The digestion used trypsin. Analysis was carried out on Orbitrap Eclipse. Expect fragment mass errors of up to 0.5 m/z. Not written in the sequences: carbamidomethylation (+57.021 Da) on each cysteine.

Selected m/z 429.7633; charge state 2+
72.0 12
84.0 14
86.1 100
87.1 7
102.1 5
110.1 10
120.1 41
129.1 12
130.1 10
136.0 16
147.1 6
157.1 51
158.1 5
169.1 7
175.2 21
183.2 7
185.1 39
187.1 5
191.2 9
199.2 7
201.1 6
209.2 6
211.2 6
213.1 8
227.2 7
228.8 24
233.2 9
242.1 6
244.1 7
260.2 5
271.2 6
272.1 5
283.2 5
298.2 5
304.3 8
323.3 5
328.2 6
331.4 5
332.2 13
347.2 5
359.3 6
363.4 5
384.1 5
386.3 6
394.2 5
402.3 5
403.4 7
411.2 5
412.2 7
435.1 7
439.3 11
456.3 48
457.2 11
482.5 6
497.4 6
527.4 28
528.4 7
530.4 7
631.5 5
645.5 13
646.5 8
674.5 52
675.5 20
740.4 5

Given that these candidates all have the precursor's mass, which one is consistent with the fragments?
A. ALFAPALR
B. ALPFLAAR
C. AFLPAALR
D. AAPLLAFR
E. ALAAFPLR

It is A, ALFAPALR. How many b and y ions match? 10 for A, 4 for B, 5 for C, 2 for D and 4 for E.

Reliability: 99%
What each peak is:
- 86.1: Imm-L/I
- 120.1: Imm-F
- 157.1: a2
- 175.2: y1
- 185.1: b2
- 228.8: y4²⁺
- 271.2: y2-NH3
- 304.3: a3
- 332.2: b3
- 359.3: y3
- 403.4: b4
- 439.3: y4-NH3
- 456.3: y4
- 457.2: y4 iso1
- 527.4: y5
- 528.4: y5 iso1
- 674.5: y6
- 675.5: y6 iso1